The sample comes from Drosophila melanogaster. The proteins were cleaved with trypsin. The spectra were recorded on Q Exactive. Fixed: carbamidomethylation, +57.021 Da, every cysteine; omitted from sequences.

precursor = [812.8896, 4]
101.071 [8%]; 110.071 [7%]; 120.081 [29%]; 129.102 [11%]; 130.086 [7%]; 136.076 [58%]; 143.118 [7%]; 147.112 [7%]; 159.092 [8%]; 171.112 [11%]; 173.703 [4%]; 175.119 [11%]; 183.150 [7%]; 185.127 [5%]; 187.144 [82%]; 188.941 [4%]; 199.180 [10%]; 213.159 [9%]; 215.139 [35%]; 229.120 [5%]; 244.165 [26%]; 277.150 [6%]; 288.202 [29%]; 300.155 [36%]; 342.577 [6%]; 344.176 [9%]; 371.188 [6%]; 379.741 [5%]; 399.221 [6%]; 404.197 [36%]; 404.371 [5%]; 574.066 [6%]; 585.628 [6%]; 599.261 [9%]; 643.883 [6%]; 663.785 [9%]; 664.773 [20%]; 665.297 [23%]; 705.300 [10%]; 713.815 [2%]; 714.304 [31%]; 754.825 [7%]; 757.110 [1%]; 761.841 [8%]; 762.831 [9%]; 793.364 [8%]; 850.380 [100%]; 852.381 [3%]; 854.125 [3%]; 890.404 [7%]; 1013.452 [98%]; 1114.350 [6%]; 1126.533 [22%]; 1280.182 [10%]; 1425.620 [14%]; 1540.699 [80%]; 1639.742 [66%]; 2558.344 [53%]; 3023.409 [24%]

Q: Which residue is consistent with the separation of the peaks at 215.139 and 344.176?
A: The residue matching the gap of 129.037 is glutamate (E), residue mass 129.043.

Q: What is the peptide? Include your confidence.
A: TIEVQCTDHEDVLVLADALLYGQNFCPK
Conf.: highly likely, 90%

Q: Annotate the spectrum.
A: y1 (147.112); y2 (244.165); y3 (404.197); y5 (665.297); y6 (793.364); y7 (850.380); y8 (1013.452); y9 (1126.533); b2 (215.139); b3 (344.176); b11 2+ (664.773); b12 2+ (714.304); b13 (1540.699); b14 (1639.742); y1-H2O (129.102); y1-NH3 (130.086); b12-H2O 2+ (705.300); b13-H2O 2+ (761.841); a2 (187.144); internal LA (185.127); internal VL (213.159); internal EV (229.120); internal LAD (300.155); internal LADA (371.188); internal VLAD (399.221); imm. Q (101.071); imm. H (110.071); imm. F (120.081); imm. Y (136.076)

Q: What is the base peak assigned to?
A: The peak at m/z 850.380 is assigned to y7, which represents the last 7 residues (GQNFCPK), charge 1+.

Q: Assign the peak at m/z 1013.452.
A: The peak at m/z 1013.452 is the ion y8, which here means the last 8 residues (YGQNFCPK), charge 1+.

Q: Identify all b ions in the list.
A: b2, b3, b11, b12, b13 and b14.